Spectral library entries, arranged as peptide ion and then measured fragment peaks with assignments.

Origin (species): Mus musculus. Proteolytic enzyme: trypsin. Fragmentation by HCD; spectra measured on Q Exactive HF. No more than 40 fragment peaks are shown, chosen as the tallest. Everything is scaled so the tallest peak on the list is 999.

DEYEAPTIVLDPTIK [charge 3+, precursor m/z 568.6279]
136.075=999 = Imm-Y
201.122=518 = int(LD-CO)
458.295=445 = y4
628.339=359
175.118=326
785.474=237 = y7
531.287=236
217.081=232 = a2
686.405=227 = y6
245.075=179 = b2
129.102=157 = y1-H2O
314.673=155
573.322=127 = y5
293.112=117 = int(EY)
120.080=111
361.182=105
229.117=104 = int(LD)
608.216=102 = b5
199.107=85 = int(PT)
181.096=82 = int(PT-H2O)
181.060=81
185.164=81 = int(IV-CO)
364.149=80 = int(YEA)
147.112=79 = y1
537.181=72 = b4
260.195=72 = y2
294.180=70 = int(PTI-H2O)
155.081=64
171.112=64 = int(PT-CO)
215.138=62 = int(TI)
474.265=58
440.285=57 = y4-H2O
257.159=57
312.190=53 = int(PTI)
141.102=51
130.086=50 = y1-NH3
265.117=49 = int(EY-CO)
213.159=48 = int(IV)
199.070=45
295.143=45
Probability: 99%

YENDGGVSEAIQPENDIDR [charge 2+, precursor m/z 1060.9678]
858.391=999 = y7
1386.644=412 = y12
986.450=325 = y8
175.118=270 = y1
1170.569=233 = y10
136.075=186 = Imm-Y
1099.535=185 = y9
969.426=139 = y8-NH3
293.112=122 = b2
1299.611=97 = y11
403.228=93 = y3
1599.751=92 = y15
265.116=79 = a2
632.298=77 = y5
344.119=74 = int(NDGG)
1043.874=66
1052.376=64
129.102=62
968.442=61 = y8-H2O
1485.710=56 = y13
522.180=51 = b4
718.269=51 = b7-NH3
1542.746=48 = y14
1022.394=48 = b10
689.303=45
1056.241=44
230.076=43 = int(ND)
707.298=43 = a7
572.230=42
1043.374=41
784.384=41
1714.781=40 = y16
841.372=39 = y7-NH3
735.294=38 = b7
407.154=36 = b3
290.145=36 = y2
1005.379=35 = b10-NH3
690.273=35
1004.391=35 = b10-H2O
443.187=34
Probability: 99%